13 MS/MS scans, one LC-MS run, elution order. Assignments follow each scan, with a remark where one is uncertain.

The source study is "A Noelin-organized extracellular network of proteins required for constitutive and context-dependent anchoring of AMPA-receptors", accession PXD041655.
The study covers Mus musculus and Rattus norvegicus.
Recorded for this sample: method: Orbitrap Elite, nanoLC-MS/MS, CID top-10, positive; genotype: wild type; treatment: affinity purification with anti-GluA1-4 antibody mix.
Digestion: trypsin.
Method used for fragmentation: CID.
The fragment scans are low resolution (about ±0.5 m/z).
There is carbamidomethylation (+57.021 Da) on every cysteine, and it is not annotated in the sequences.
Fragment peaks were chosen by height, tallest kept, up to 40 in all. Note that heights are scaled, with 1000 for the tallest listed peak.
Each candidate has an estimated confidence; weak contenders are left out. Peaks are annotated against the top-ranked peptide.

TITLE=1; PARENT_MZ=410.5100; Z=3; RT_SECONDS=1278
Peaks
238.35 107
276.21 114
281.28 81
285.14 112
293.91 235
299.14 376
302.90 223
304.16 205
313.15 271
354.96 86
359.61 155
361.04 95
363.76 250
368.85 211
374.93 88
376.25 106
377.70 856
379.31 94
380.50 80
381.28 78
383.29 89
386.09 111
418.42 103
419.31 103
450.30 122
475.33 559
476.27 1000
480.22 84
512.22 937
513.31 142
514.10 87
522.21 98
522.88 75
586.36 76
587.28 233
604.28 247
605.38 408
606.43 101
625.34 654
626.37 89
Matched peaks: 419.31 [y3 +N[+0.9840]ER] | 476.27 [y4 +G] | 605.38 [y5 +E] | 512.22 [b4] | 625.34 [b5 +L] | 313.15 [b5++] | 377.70 [b6++ +E] | 304.16 [y2 or b5-H2O++] | 513.31 [b4 iso1] | 606.43 [y5 iso1] | 626.37 [b5 iso1]
Call: NHEMLEGN[+0.9840]ER (probable)
Modified residues: deamidation on N8; Mass error: -4.9 ppm; Bond coverage: 4 of 9; Precursor neutral mass: 1228.508 Da

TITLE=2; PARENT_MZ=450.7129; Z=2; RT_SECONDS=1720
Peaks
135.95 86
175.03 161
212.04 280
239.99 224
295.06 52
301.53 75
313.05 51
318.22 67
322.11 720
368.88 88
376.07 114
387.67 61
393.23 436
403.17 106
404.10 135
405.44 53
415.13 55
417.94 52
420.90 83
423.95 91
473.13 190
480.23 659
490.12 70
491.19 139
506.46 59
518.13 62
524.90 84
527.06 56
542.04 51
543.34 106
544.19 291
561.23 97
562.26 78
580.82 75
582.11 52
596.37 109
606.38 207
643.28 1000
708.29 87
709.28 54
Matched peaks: 175.03 [y1 +R] | 322.11 [y2 +F] | 393.23 [y3 +A] | 480.23 [y4 +S] | 643.28 [y5 +Y] | 376.07 [y3-NH3] | 239.99 [b2-H2O] | 403.17 [b3-H2O] | 404.10 [b3-NH3] | 490.12 [b4-H2O] | 491.19 [b4-NH3] | 561.23 [b5-H2O] | 708.29 [b6-H2O] | 135.95 [Y immonium]
Call: QEYSAFR (secure)
Modified residues: none; Mass error: -2.8 ppm; Bond coverage: 5 of 6; Precursor neutral mass: 899.411 Da

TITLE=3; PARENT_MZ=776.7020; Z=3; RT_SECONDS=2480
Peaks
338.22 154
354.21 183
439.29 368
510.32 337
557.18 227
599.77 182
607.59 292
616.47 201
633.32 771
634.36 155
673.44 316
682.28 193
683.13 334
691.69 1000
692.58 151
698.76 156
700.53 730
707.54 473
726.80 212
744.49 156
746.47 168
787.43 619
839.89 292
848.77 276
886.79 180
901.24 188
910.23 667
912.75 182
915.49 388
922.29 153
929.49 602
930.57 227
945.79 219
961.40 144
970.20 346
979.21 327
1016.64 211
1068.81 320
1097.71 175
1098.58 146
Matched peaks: 338.22 [y2 +YR] | 439.29 [y3 +T] | 510.32 [y4 +A] | 673.44 [y5 +Y] | 787.43 [y6 +N] | 915.49 [y7 +Q] | 1016.64 [y8 +T] | 616.47 [y10++ +TN] | 700.53 [y12++ +PA] | 848.77 [y15++ +KPA] | 922.29 [y16++ +F] | 979.21 [y17++ +N] | 633.32 [b5] | 929.49 [b8 +KPA] | 1097.71 [b10 +PA] | 599.77 [b11++ +T] | 707.54 [b13++ +NT] | 910.23 [b16++ +QNY] | 945.79 [b17++ +A] | 354.21 [b3-H2O] | 634.36 [b5 iso1] | 930.57 [b8 iso1] | 1098.58 [b10 iso1]
Call: [+27.9949]-NTQNFKPAPATNTQNYATYR (uncertain) or NT[+27.9949]QNFKPAPATNTQNYATYR (outside chance)
Precursor neutral mass: 2327.084 Da

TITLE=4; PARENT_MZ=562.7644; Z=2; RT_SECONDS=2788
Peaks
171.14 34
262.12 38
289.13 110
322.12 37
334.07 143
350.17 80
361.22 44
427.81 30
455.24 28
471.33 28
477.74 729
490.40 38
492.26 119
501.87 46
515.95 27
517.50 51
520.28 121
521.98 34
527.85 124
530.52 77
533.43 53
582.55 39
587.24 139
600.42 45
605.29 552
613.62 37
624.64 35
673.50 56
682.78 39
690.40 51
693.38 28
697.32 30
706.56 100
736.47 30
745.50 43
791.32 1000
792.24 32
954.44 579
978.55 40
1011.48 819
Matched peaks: 262.12 [y2 +DK] | 361.22 [y3 +V] | 490.40 [y4 +E] | 605.29 [y5 +S[+27.9949]] | 791.32 [y6 +W] | 954.44 [y7 +Y] | 477.74 [y7++] | 1011.48 [y8 +G] | 171.14 [b2 +IG] | 334.07 [b3 +Y] | 520.28 [b4 +W] | 978.55 [b8] | 587.24 [y5-H2O] | 492.26 [a4] | 792.24 [y6 iso1]
Call: IGYWS[+27.9949]EVDK (probable)
Modified residues: formylation on S5; Mass error: -3.9 ppm; Bond coverage: 8 of 8; Precursor neutral mass: 1123.514 Da

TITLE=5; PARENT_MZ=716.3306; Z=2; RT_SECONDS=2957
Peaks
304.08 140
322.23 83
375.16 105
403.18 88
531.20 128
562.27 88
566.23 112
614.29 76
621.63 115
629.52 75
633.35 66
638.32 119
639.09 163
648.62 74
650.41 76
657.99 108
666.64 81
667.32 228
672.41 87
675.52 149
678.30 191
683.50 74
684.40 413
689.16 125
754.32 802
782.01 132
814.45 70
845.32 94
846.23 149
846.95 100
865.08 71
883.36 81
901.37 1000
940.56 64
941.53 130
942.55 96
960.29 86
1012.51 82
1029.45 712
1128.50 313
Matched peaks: 322.23 [y2 +FR] | 566.23 [y4 +S[+27.9949]E] | 667.32 [y5 +T] | 754.32 [y6 +S] | 901.37 [y7 +F] | 1029.45 [y8 +Q] | 1128.50 [y9 +V] | 638.32 [y10++ +M[+15.9949]] | 304.08 [b3 +VGM[+15.9949]] | 403.18 [b4 +V] | 531.20 [b5 +Q] | 678.30 [b6 +F] | 883.36 [y7-H2O] | 375.16 [a4]
Call: VGM[+15.9949]VQFSTS[+27.9949]EFR (favoured) or VGM[+15.9949]VQFST[+27.9949]SEFR (outside chance)
Precursor neutral mass: 1430.647 Da

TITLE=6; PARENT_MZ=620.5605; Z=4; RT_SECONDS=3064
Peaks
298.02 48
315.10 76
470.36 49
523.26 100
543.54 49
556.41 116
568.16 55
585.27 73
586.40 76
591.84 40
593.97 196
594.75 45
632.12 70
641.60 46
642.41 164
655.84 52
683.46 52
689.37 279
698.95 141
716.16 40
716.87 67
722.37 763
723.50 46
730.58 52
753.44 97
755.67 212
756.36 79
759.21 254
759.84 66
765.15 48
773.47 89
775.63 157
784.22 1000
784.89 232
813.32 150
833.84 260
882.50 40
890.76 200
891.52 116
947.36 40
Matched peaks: 470.36 [y7++] | 585.27 [y9++ +N[+0.9840]D] | 642.41 [y10++ +N] | 698.95 [y11++ +I] | 755.67 [y12++ +N] | 784.22 [y13++ +G] | 523.26 [y13+++] | 833.84 [y14++ +V] | 556.41 [y14+++] | 689.37 [y18+++] | 722.37 [y19+++ +V] | 315.10 [b2 +WQ] | 586.40 [b5 +VTA] | 813.32 [b7 +IN] | 298.02 [b2-NH3]
Call: WQVTAINVGNINN[+0.9840]DKKDETYR (favoured) or WQVTAINVGNIN[+0.9840]NDKKDETYR (outside chance)
Precursor neutral mass: 2478.213 Da

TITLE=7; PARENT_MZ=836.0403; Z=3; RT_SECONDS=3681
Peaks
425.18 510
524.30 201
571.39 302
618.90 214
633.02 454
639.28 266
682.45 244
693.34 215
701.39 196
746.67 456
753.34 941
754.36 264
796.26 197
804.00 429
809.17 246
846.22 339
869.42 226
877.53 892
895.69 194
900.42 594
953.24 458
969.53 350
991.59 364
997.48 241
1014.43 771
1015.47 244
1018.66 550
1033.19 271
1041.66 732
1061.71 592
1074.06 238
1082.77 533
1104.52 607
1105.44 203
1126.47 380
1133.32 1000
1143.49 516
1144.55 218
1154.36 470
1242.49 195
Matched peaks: 425.18 [y3 +SYR] | 524.30 [y4 +V] | 639.28 [y5 +D] | 753.34 [y6 +N] | 900.42 [y7 +F] | 1014.43 [y8 +N] | 1143.49 [y9 +E] | 1242.49 [y10 +V] | 1104.52 [b11] | 633.02 [b12++ +C] | 682.45 [b13++ +V] | 746.67 [b14++ +E] | 804.00 [b15++ +N] | 877.53 [b16++ +F] | 1041.66 [b19++ +NDV] | 997.48 [y8-NH3] | 754.36 [y6 iso1] | 1015.47 [y8 iso1] | 1105.44 [b11 iso1] | 1144.55 [y9 iso1]
Call: AGQN[-17.0265]GWHVSAICVENFNDVSYR (outside chance) or AGQ[-17.0265]NGWHVSAICVENFNDVSYR (outside chance)
Precursor neutral mass: 2505.099 Da

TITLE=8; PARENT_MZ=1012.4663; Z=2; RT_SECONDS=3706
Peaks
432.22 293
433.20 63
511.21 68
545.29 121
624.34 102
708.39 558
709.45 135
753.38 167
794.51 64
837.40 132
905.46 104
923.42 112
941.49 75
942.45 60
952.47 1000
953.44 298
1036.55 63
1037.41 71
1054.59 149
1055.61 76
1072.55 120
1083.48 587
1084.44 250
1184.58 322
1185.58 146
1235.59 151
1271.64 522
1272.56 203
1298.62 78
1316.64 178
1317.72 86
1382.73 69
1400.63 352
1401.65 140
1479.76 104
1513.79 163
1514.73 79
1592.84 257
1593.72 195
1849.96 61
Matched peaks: 432.22 [y3 +EQR] | 545.29 [y4 +I] | 708.39 [y5 +Y] | 837.40 [y6 +E] | 952.47 [y7 +N[+0.9840]] | 1083.48 [y8 +M] | 1184.58 [y9 +T] | 1271.64 [y10 +S] | 1400.63 [y11 +E] | 1513.79 [y12 +L] | 511.21 [b4] | 624.34 [b5 +L] | 753.38 [b6 +E] | 941.49 [b8 +ST] | 1072.55 [b9 +M] | 1316.64 [b11 +N[+0.9840]E] | 1479.76 [b12 +Y] | 1592.84 [b13 +I] | 1849.96 [b15 +EQ] | 1382.73 [y11-H2O] | 923.42 [b8-H2O] | 1054.59 [b9-H2O] | 1298.62 [b11-H2O] | 433.20 [y3 iso1] | 709.45 [y5 iso1] | 953.44 [y7 iso1] | 1055.61 [b9-H2O iso1] | 1084.44 [y8 iso1] | 1185.58 [y9 iso1] | 1272.56 [y10 iso1] | 1317.72 [b11 iso1] | 1401.65 [y11 iso1] | 1514.73 [y12 iso1] | 1593.72 [b13 iso1]
Call: YAYLLESTMN[+0.9840]EYIEQR (secure)
Modified residues: deamidation on N10; Mass error: -3.2 ppm; Bond coverage: 11 of 15; Precursor neutral mass: 2022.918 Da

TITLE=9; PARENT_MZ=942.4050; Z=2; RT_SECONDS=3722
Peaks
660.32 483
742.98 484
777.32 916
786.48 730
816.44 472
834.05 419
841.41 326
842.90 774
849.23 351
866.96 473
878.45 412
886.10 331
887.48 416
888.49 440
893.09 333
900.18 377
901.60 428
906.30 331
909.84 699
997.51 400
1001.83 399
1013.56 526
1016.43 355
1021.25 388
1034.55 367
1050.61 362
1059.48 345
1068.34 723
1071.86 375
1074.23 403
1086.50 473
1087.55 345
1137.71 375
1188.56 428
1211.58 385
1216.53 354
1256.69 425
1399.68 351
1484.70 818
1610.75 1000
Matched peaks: 816.44 [y7] | 887.48 [y8 +A] | 1034.55 [y9 +F] | 1188.56 [y11 +PG] | 1399.68 [y14 +PGG] | 1610.75 [y17 +PGG] | 997.51 [b12] | 1256.69 [b15 +AST] | 1484.70 [b17 +DI]
Call: DASPGGPGGPGFASTDISMY (probable)
Modified residues: none; Mass error: -4.7 ppm; Bond coverage: 8 of 19; Precursor neutral mass: 1882.795 Da

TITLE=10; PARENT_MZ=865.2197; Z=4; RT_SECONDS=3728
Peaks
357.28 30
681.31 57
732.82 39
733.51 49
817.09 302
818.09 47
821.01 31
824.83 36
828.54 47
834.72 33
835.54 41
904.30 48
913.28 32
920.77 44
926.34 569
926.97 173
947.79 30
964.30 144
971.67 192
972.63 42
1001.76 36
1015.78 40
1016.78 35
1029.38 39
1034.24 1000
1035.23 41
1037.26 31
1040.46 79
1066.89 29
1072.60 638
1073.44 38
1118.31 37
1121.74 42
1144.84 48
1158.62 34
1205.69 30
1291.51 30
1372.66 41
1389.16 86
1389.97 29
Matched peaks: 357.28 [y3 +PLK] | 817.09 [y16++] | 971.67 [y19++ +PLV] | 1029.38 [y20++ +D] | 1389.16 [y27++] | 926.34 [y27+++] | 964.30 [y28+++ +I] | 1001.76 [y29+++ +I] | 1072.60 [y31+++ +DP] | 681.31 [b6] | 913.28 [b17++] | 1034.24 [y30+++ or b30+++]
Call: NQDPIIPVPLKGQDPLVPAPTKDQGPTAPDPLK via the M+1 peak (favoured) or NQDPIIPVPLKGQ[+0.9840]DPLVPAPTKDQGPTAPDPLK (outside chance)
Precursor neutral mass: 3456.850 Da (M+1 peak)

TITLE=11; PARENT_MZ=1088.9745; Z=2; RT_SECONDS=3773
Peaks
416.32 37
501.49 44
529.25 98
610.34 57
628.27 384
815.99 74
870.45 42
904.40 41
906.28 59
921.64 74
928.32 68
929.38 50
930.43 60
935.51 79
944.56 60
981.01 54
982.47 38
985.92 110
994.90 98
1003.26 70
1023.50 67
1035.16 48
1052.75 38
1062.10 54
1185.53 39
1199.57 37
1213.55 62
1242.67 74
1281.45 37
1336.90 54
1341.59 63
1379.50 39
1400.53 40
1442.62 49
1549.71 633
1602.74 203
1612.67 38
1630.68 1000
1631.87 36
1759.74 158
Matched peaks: 628.27 [y7] | 1242.67 [y13] | 1630.68 [y16 +PCM] | 815.99 [y16++] | 935.51 [b8] | 1549.71 [b14] | 1759.74 [b16 +PL] | 994.90 [b19++ +GAT] | 1023.50 [b20++ +G] | 610.34 [y7-H2O] | 1612.67 [y16-H2O] | 416.32 [b4-H2O] | 529.25 [b5-H2O] | 1400.53 [b13-H2O] | 985.92 [b19-H2O++] | 1631.87 [y16 iso1]
Call: SMQSIPCMSHS[+27.9949]SGMPLGATGL (outside chance) or SMQSIPCMS[+27.9949]HSSGMPLGATGL (outside chance) or SMQSIPCMSHSS[+27.9949]GMPLGATGL (outside chance)
Precursor neutral mass: 2175.934 Da

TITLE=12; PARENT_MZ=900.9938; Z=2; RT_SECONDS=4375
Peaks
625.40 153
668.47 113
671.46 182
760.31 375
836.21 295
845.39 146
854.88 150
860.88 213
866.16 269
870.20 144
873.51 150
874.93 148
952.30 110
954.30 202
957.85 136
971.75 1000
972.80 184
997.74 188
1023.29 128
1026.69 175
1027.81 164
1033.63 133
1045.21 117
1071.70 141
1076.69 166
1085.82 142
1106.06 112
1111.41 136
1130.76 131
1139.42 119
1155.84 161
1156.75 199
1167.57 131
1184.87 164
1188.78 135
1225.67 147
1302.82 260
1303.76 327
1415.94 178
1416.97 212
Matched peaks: 671.46 [y6] | 1026.69 [y9 +NQL] | 1155.84 [y10 +E] | 1302.82 [y11 +F] | 1415.94 [y12 +L] | 1130.76 [b10] | 1225.67 [b11-H2O]
Call: NN[+0.9840]GVLFENQLLQIGLK (uncertain) or NNGVLFEN[+0.9840]QLLQIGLK (outside chance) or N[+0.9840]NGVLFENQLLQIGLK (outside chance) or NNGVLFENQ[+0.9840]LLQIGLK (outside chance)
Precursor neutral mass: 1799.973 Da

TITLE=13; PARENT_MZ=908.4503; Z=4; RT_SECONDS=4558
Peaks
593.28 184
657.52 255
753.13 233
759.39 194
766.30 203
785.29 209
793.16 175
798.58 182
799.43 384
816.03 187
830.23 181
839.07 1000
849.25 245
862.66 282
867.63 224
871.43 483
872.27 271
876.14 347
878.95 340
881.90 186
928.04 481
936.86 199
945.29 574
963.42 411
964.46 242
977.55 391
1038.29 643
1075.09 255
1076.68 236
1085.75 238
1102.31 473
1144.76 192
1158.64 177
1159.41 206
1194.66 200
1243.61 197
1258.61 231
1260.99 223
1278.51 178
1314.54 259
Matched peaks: 593.28 [y5] | 849.25 [y7 +QQ] | 963.42 [y8 +N] | 1076.68 [y9 +I] | 839.07 [y15++] | 945.29 [y17++ +IV] | 1038.29 [y18++ +W] | 1102.31 [y19++ +Q] | 1258.61 [y22++ +EAL] | 799.43 [b9] | 1243.61 [b13] | 1314.54 [b14 +A] | 871.43 [b17++ +LQW] | 928.04 [b18++ +I] | 977.55 [b19++ +V] | 1158.64 [y20++ or y10-NH3] | 964.46 [y8 iso1]
Call: ALNDAATAAEEGEALQWIVGTEVDVINQQLADFK via the M+1 peak (probable)
Modified residues: none; Bond coverage: 13 of 33; Precursor neutral mass: 3629.772 Da (M+1 peak)